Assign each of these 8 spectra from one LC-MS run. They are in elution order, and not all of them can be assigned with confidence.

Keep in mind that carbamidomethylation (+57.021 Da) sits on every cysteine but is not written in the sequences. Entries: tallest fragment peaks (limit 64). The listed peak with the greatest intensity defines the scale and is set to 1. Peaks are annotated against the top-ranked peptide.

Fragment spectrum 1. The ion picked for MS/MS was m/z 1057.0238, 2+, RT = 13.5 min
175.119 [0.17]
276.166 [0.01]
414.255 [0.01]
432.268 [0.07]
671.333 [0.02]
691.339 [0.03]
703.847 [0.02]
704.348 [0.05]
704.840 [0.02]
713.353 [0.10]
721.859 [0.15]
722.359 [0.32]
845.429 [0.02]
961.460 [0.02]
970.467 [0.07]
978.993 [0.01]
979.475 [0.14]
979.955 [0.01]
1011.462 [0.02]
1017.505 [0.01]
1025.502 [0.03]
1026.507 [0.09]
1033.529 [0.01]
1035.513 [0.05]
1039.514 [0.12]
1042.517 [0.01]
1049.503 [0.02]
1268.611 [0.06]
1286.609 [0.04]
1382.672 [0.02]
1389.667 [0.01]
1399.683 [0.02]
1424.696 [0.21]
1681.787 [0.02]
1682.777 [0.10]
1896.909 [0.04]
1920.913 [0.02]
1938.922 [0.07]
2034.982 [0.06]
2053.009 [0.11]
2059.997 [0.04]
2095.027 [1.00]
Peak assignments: [(175.119, "y1"), (432.268, "y3"), (845.429, "y7"), (721.859, "y12^2"), (671.333, "b7"), (1268.611, "b12"), (1681.787, "b16"), (1938.922, "b18"), (414.255, "y3-H2O"), (1424.696, "y12-H2O"), (713.353, "y12-NH3^2"), (1920.913, "b18-H2O"), (961.460, "b18-NH3^2")]
Likeliest peptide: SGLAVQDPSQREPNSDTRR
Match confidence: tentative

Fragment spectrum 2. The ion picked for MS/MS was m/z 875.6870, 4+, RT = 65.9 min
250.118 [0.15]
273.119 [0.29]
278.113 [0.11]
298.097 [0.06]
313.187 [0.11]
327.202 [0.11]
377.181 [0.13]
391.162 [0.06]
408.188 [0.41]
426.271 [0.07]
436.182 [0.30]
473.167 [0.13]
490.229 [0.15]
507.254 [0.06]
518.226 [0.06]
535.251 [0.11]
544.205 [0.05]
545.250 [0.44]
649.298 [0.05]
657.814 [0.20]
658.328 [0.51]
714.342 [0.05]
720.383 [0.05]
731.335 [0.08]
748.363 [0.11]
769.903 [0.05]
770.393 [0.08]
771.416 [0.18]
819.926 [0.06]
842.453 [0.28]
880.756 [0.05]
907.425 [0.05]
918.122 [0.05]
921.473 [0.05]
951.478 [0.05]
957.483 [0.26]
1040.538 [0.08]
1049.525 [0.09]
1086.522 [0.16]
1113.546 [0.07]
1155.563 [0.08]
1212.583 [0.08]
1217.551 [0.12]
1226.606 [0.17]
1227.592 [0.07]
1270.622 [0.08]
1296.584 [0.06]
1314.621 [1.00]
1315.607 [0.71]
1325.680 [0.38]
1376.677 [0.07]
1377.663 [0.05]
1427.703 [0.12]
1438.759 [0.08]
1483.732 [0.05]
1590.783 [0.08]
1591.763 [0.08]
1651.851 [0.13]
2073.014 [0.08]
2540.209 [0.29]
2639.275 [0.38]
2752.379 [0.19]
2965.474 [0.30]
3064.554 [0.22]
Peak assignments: [(408.188, "y3"), (545.250, "y4"), (658.328, "y5"), (771.416, "y6"), (842.453, "y7"), (957.483, "y8"), (1086.522, "y9"), (1217.551, "y10"), (1314.621, "y11"), (657.814, "y11^2"), (1427.703, "y12"), (714.342, "y12^2"), (1590.783, "y13"), (1049.525, "y17^2"), (1113.546, "y18^2"), (2540.209, "y21"), (1270.622, "y21^2"), (2639.275, "y22"), (2752.379, "y23"), (1376.677, "y23^2"), (918.122, "y23^3"), (2965.474, "y25"), (3064.554, "y26"), (273.119, "b3"), (436.182, "b4"), (535.251, "b5"), (649.298, "b6"), (748.363, "b7"), (2073.014, "b18"), (391.162, "y3-NH3"), (1296.584, "y11-H2O"), (1226.606, "y20-NH3^2"), (518.226, "b5-NH3"), (731.335, "b7-NH3"), (507.254, "a5"), (250.118, "int(NY-CO)"), (278.113, "int(NY)"), (298.097, "int(HC)"), (313.187, "int(VNV)"), (327.202, "int(NVI)"), (377.181, "int(NYV)"), (426.271, "int(VNVI)"), (473.167, "int(PMED)"), (544.205, "int(PMEDA)")]
Likeliest peptide: SANYVNVIVADKQEHLQYLPMEDAIIHCTK
Match confidence: firm

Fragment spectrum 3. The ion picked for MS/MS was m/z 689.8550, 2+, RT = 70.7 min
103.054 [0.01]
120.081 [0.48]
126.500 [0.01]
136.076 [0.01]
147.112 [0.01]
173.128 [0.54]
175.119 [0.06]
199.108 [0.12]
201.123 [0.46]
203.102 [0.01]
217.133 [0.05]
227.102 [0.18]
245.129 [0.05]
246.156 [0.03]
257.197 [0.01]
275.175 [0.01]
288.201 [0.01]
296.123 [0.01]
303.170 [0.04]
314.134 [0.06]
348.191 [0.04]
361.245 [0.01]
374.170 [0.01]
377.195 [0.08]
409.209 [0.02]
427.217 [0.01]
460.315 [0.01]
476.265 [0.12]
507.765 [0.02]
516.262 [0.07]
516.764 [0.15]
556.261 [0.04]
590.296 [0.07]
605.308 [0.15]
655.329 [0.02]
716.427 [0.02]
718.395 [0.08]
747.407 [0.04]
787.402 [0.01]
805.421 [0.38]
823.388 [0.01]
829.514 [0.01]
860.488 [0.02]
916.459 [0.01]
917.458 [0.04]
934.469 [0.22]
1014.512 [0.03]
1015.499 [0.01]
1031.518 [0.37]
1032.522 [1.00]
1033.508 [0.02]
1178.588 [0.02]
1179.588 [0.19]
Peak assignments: [(175.119, "y1"), (246.156, "y2"), (377.195, "y3"), (476.265, "y4"), (605.308, "y5"), (718.395, "y6"), (805.421, "y7"), (934.469, "y8"), (1031.518, "y9"), (516.262, "y9^2"), (1178.588, "y10"), (201.123, "b2"), (348.191, "b3"), (916.459, "y8-H2O"), (173.128, "a2"), (199.108, "int(PE-CO)"), (217.133, "int(FP-CO)"), (227.102, "int(PE)"), (245.129, "int(FP)"), (296.123, "int(PES-H2O)"), (314.134, "int(PES)"), (374.170, "int(FPE)"), (427.217, "int(PESL)"), (556.261, "int(PESLE)"), (655.329, "int(PESLEV)"), (120.081, "imm(F)")]
Likeliest peptide: SIFPESLEVMAR
Match confidence: firm

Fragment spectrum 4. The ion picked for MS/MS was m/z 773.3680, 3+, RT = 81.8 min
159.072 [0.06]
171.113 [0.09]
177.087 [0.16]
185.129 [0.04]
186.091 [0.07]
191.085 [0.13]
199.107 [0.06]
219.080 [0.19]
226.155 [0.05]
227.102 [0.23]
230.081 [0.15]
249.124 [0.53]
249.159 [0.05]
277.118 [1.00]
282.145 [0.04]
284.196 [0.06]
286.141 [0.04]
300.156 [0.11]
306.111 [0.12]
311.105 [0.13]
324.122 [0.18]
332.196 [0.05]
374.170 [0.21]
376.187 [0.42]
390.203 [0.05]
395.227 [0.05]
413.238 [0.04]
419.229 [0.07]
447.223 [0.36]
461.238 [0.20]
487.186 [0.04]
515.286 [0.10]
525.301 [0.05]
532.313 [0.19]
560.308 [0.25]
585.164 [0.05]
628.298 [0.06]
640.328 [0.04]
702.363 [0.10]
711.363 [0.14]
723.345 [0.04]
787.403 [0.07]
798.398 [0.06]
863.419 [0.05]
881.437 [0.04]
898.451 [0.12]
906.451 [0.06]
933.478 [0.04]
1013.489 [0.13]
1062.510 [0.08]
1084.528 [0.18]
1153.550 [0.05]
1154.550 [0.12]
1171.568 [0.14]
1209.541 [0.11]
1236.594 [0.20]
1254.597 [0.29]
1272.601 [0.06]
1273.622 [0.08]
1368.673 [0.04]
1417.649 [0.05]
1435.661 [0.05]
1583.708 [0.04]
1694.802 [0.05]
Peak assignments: [(177.087, "y2"), (324.122, "y3"), (487.186, "y4"), (277.118, "b2"), (376.187, "b3"), (447.223, "b4"), (560.308, "b5"), (933.478, "b8"), (306.111, "y3-H2O"), (1694.802, "y16-CH4SO"), (1062.510, "b19-H2O^2"), (249.124, "a2"), (419.229, "a4"), (532.313, "a5"), (282.145, "int(EVA-H2O)"), (284.196, "int(VAL)"), (286.141, "int(GID)"), (300.156, "int(EVA)"), (374.170, "int(PEF)"), (413.238, "int(EVAL)"), (525.301, "int(PKEGI)"), (640.328, "int(PKEGID)")]
Likeliest peptide: FEVALPEFPKEGIDASTYM[Oxidation]AS
Match confidence: good

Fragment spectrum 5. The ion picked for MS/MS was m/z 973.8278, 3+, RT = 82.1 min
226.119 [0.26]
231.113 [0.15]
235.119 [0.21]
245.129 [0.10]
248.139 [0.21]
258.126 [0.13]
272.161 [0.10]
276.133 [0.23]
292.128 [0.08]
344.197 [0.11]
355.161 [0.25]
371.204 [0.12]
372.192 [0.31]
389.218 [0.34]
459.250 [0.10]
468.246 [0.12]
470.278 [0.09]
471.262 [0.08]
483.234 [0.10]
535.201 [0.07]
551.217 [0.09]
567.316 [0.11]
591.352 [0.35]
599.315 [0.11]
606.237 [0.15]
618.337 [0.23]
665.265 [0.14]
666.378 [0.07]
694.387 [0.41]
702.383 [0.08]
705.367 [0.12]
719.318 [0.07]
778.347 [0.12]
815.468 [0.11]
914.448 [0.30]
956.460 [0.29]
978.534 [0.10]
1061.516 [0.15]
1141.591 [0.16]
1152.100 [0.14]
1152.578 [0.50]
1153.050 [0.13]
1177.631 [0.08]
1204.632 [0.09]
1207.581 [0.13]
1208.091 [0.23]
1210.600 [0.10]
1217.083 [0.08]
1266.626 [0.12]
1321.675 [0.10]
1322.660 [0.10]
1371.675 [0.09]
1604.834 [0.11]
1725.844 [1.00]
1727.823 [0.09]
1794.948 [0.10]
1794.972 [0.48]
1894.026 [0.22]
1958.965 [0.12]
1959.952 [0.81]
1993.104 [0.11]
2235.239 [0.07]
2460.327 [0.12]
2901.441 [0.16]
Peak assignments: [(702.383, "y6"), (815.468, "y7"), (978.534, "y8"), (1141.591, "y9"), (1371.675, "y11"), (1725.844, "y14"), (1959.952, "y16"), (1322.660, "y22^2"), (276.133, "b2"), (389.218, "b3"), (344.197, "y3-NH3"), (1207.581, "y20-H2O^2"), (1208.091, "y20-NH3^2"), (258.126, "b2-H2O"), (371.204, "b3-H2O"), (372.192, "b3-NH3"), (470.278, "b4-H2O"), (471.262, "b4-NH3"), (599.315, "b5-H2O"), (248.139, "a2"), (355.161, "int(PQE)")]
Likeliest peptide: QFLVEPFVPHPQETEYYININSVR
Match confidence: good

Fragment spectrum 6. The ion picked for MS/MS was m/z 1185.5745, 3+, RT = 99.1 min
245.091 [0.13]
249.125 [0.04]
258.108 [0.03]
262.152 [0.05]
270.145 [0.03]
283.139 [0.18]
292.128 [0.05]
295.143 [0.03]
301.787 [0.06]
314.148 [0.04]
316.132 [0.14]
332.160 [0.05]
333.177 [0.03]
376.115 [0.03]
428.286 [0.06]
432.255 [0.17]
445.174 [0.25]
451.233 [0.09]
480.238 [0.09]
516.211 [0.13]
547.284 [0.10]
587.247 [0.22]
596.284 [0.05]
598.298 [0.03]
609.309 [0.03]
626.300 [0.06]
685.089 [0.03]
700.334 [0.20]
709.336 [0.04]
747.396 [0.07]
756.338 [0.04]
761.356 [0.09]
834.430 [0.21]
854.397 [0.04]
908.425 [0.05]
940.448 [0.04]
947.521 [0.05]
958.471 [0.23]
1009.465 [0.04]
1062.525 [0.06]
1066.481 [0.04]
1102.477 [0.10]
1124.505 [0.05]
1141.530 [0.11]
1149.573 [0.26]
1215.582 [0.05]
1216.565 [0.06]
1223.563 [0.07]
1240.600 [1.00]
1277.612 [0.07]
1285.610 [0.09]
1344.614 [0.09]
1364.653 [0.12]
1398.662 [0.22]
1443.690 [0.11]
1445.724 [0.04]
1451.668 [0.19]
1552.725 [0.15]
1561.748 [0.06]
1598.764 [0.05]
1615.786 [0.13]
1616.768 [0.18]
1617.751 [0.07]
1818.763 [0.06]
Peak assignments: [(333.177, "y3"), (480.238, "y4"), (958.471, "y8"), (1240.600, "y11"), (1215.582, "b12"), (1344.614, "b13"), (1443.690, "b14"), (1615.786, "b16"), (609.309, "y5-H2O"), (940.448, "y8-H2O"), (1223.563, "y11-NH3"), (270.145, "b3-NH3"), (1598.764, "b16-NH3"), (283.139, "int(PGQ)"), (314.148, "int(PSF-H2O)"), (316.132, "int(APM[Oxidation])"), (332.160, "int(PSF)"), (445.174, "int(PM[Oxidation]AE)"), (516.211, "int(PM[Oxidation]AEA)"), (587.247, "int(PM[Oxidation]AEAA)"), (626.300, "int(PSFFF)")]
Likeliest peptide: TGKDLTNGGEEIEVTAPM[Oxidation]AEAALPGQPSFFFTNV
Match confidence: tentative

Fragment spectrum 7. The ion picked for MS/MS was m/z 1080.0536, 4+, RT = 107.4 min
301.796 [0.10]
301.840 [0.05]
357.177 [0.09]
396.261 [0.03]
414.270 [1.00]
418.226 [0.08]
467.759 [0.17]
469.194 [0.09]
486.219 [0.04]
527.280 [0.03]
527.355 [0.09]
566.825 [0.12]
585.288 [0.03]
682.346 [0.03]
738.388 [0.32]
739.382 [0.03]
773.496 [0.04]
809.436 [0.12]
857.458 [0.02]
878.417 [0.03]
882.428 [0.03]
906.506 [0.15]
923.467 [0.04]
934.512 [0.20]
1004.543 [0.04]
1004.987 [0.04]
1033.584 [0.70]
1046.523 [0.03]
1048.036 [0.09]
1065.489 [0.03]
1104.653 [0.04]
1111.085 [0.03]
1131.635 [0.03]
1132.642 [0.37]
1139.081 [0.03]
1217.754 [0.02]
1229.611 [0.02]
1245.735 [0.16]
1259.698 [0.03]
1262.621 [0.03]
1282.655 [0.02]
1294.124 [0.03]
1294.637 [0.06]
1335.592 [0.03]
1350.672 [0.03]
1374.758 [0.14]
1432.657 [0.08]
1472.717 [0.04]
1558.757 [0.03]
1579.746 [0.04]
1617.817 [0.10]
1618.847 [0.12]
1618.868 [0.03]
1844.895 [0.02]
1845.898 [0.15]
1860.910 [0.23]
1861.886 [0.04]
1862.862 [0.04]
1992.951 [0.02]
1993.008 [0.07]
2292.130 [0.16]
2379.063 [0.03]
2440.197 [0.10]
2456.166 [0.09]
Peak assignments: [(414.270, "y4"), (527.355, "y5"), (773.496, "y7"), (1131.635, "y10"), (1259.698, "y11"), (1617.817, "y15"), (923.467, "y17^2"), (1993.008, "y18"), (1046.523, "y19^2"), (1139.081, "y21^2"), (2440.197, "y22"), (1294.124, "y23^2"), (738.388, "b7"), (418.226, "b8^2"), (934.512, "b9"), (467.759, "b9^2"), (1033.584, "b10"), (1132.642, "b11"), (566.825, "b11^2"), (1245.735, "b12"), (1374.758, "b13"), (809.436, "b15^2"), (1350.672, "b24^2"), (396.261, "y4-H2O"), (857.458, "b16-NH3^2"), (1104.653, "a11"), (357.177, "int(LEN)"), (486.219, "int(LENE)")]
Likeliest peptide: AAIRDPNPVVVLENELM[Oxidation]YGQVFPMSEAAQKDDFVIPIGK
Match confidence: firm

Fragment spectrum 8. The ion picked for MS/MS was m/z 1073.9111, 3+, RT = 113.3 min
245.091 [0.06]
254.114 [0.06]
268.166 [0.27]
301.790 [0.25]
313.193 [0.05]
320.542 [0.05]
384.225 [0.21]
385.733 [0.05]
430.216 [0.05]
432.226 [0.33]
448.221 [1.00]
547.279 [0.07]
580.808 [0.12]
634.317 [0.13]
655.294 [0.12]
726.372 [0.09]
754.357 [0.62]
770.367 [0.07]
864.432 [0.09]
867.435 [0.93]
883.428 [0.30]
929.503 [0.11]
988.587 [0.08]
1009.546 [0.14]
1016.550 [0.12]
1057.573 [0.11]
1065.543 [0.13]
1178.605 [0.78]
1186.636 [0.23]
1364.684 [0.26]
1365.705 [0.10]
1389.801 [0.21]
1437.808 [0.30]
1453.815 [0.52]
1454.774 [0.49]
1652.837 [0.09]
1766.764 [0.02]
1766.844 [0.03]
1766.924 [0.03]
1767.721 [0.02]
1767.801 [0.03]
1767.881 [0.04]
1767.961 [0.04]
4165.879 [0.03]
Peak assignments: [(448.221, "y4"), (634.317, "y6"), (929.503, "y9"), (1016.550, "y10"), (1186.636, "y12"), (1453.815, "y15"), (655.294, "b6"), (754.357, "b7"), (867.435, "b8"), (1065.543, "b10"), (1178.605, "b11"), (1364.684, "b12"), (726.372, "b13^2"), (1766.924, "b16"), (384.225, "y4-CH4SO"), (1389.801, "y15-CH4SO"), (580.808, "b11-H2O^2"), (268.166, "int(PAV)")]
Likeliest peptide: HSLDAMVLPTLWSTTLPAVLGSPVVSVPM[Oxidation]GK
Match confidence: good

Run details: Sample from Sordaria macrospora. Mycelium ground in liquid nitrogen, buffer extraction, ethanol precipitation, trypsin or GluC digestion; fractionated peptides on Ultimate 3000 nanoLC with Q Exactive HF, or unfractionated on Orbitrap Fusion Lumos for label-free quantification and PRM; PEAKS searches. Sample conditions: strain: R19027 (wild type); genotype: wild type; genome: PRJNA391581; material: mycelium; time: 7 days; medium: BMM liquid medium; method: trypsin digestion, pH 8. Enzyme: trypsin.